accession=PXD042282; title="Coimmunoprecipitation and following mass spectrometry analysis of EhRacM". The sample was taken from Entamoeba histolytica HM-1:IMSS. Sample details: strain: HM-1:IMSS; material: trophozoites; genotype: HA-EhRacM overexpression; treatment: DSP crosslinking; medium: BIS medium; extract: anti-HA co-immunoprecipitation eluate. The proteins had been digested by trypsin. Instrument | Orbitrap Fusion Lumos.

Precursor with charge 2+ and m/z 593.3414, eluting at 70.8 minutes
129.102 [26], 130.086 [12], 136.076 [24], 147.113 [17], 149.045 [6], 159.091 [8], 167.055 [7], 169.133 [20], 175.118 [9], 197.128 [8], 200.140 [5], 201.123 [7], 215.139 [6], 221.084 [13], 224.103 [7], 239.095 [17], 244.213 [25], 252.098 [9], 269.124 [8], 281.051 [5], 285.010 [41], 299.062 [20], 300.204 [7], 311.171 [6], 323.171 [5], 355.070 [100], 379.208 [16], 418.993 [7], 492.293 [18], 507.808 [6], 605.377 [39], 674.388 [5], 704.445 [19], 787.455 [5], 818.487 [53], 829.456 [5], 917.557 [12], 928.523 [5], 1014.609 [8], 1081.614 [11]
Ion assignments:
m/z 175.118: y1
m/z 379.208: y3
m/z 492.293: y4
m/z 605.377: y5
m/z 704.445: y6
m/z 818.487: y7
m/z 917.557: y8
m/z 1014.609: y9
m/z 507.808: y9^2+
m/z 269.124: b3
m/z 252.098: b3-NH3
m/z 311.171: internal PVN
Best match: NGPVNVLIGFR (99%)
PTMs: none
Formula: C54H88N16O14
Calculated mass: 1184.6666 Da
Precursor mass error: +1.4 ppm
Share of listed intensity explained: 32%
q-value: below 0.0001
Protein match: Aldose 1-epimerase (EHI_094090, A0A8U0WNW4)
Position in protein: 49-59
Residues whose order the peaks leave open: N1-G2, G9-F10